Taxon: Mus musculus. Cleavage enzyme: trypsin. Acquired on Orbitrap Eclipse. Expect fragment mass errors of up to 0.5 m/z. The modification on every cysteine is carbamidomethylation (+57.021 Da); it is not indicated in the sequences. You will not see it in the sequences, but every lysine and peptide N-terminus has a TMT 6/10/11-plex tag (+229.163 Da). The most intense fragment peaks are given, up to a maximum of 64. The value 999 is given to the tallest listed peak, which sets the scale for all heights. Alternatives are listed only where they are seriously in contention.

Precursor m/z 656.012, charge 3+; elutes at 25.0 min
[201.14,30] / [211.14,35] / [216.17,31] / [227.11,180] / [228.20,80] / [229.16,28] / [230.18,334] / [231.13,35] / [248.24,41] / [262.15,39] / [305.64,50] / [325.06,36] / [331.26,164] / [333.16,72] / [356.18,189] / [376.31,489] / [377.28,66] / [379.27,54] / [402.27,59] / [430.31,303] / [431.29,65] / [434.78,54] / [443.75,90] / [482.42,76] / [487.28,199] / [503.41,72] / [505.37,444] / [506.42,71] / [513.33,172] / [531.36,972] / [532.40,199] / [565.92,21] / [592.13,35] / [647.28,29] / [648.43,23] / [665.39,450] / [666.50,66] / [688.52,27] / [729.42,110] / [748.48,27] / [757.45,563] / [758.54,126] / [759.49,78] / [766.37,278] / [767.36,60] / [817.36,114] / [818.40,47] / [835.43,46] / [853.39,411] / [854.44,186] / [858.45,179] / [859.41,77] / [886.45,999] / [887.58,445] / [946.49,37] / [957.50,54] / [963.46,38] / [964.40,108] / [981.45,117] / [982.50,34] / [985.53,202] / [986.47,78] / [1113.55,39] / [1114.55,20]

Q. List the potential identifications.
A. TVTPEEVQSTCEK
Confidence in the match: very high, 99%
Other candidates: nothing close

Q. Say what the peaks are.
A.
886.45 b6
531.36 b3
757.45 b5
376.31 y1
665.39 y3
887.58 b6 isotope
505.37 y2
853.39 y5
430.31 b2
766.37 y4
985.53 b7
532.40 b3 isotope
487.28 y2-H2O
854.44 y5 isotope
858.45 a6
513.33 b3-H2O
331.26 b1
758.54 b5 isotope
981.45 y6
729.42 a5
964.40 y6-NH3
443.75 b6++
986.47 b7 isotope
503.41 a3
333.16 y3++
506.42 y2 isotope
377.28 y1 isotope
666.50 y3 isotope
431.29 b2 isotope
767.36 y4 isotope
402.27 a2
434.78 b6-H2O++
835.43 y5-H2O
1113.55 b8
963.46 y6-H2O
982.50 y6 isotope
647.28 y3-H2O
748.48 y4-H2O
1114.55 b8 isotope

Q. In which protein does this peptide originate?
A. Lymphocyte antigen 75 (Ly75, Q60767), residues 1268 to 1280.